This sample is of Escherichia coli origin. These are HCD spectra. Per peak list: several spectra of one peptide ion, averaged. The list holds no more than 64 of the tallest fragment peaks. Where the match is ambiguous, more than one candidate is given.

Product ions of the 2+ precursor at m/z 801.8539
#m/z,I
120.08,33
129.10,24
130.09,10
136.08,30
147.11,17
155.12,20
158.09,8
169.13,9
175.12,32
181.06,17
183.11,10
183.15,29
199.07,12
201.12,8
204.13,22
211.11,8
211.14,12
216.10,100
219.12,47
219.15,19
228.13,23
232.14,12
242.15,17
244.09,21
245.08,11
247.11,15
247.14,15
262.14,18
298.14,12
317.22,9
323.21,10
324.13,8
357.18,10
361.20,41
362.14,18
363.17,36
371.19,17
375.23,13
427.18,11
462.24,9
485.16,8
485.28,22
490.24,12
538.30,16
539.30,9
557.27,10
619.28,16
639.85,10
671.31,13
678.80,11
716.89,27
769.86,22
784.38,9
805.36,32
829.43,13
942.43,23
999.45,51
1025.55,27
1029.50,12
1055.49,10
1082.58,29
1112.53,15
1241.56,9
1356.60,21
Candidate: M(ox)VDELGHWEEWR (99%)
Modifications: oxidation on M1
Chemical formula: C71H99N19O22S
Theoretical neutral mass: 1601.6933 Da
Explained intensity: 31%
Source protein: Uncharacterized electron transport protein YkgF (ykgF, P77536)
Order taken from the database: M1-V2, G6-H7
Identified fragments: y1-NH3 158.09; y1 175.12; b2-CH4SO 183.11; a2 219.12; b2 247.11; b3-CH4SO 298.14; y2 361.20; b3 362.14; b4-CH4SO 427.18; y3 490.24; y4 619.28; y10(2+) 678.80; prec-CH4SO(2+) 769.86; y5 805.36; y7 999.45; y8 1112.53; y10 1356.60